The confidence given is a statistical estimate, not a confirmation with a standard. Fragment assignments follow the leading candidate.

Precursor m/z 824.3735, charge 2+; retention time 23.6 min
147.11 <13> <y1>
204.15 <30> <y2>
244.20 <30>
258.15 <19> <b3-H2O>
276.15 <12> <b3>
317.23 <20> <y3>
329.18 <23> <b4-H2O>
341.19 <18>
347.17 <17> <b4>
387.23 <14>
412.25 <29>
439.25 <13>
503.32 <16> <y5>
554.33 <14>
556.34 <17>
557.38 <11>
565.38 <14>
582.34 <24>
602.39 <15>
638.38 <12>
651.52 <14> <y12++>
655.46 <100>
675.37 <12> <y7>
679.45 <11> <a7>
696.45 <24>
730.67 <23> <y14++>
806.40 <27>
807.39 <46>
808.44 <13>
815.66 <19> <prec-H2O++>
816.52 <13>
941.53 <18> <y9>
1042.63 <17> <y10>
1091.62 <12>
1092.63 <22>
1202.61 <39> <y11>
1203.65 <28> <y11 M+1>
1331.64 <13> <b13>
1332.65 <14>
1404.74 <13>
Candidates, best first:
1. TSSAVC[+57.0215]THEGDGELGK	99%
Modified residues: carbamidomethylation on C6
Calculated mass: 1646.7206 Da
Precursor mass error: +7.2 ppm
Bond coverage: 11 of 15
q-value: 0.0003
Protein: Uncharacterized protein (Tb08.5H5.720, Q57UI2)
Protein positions: 657-672
Measured neutral mass: 1646.732 Da
Order not shown by the fragments: T1-S2, H8-E9, G10-D11, G12-E13

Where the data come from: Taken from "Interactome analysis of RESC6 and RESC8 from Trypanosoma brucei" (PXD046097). The sample is from Trypanosoma brucei. Experimental condition: strain: procyclic form 29-13; material: mitochondrial extract; extract: streptavidin pulldown of biotinylated proteins; genotype: RESC8-TurboID, RESC14 RNAi. Enzyme: trypsin. Instrument: Orbitrap Fusion Lumos, HCD. Fragment m/z values are accurate only to about 0.5.